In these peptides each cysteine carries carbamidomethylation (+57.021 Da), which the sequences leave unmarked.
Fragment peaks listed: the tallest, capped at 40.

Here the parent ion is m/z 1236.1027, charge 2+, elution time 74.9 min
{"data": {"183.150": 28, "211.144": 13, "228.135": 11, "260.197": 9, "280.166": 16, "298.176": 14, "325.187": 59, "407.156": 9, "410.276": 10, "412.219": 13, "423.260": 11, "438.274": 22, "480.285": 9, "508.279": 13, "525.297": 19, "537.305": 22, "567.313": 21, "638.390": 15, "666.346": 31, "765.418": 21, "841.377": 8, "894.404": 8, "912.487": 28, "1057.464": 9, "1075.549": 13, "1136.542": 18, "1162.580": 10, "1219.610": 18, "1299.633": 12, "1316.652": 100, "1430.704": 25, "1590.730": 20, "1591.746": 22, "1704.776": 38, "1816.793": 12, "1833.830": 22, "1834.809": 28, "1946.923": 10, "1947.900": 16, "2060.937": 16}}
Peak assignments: y2 at 260.197 | y3 at 423.260 | y4 at 537.305 | y5 at 666.346 | y6 at 765.418 | y7 at 912.487 | y8 at 1075.549 | y9 at 1162.580 | y10 at 1219.610 | y11 at 1316.652 | y12 at 1430.704 | y13 at 1590.730 | y14 at 1704.776 | y15 at 1833.830 | y16 at 1946.923 | y17 at 2060.937 | b3 at 298.176 | b5 at 525.297 | b6 at 638.390 | y11-NH3 at 1299.633 | y15-NH3 at 1816.793 | b3-H2O at 280.166 | b5-NH3 at 508.279 | int PI-CO at 183.150 | int PI at 211.144 | int IN at 228.135 | int PIN at 325.187 | int ENY at 407.156 | int SPIN at 412.219 | int PINL at 438.274 | int PINLE at 567.313 | y13 13C at 1591.746
Sequence: ISPINLENCNPGSYFVENYIK (confidence 0.98)
Chemical formula: C111H167N27O35S; Cleavage: one end was not made by the enzyme; Order not shown by the fragments: I1-P3, I20-K21

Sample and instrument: Proteolytic enzyme: trypsin. Ion dissociation was performed by HCD.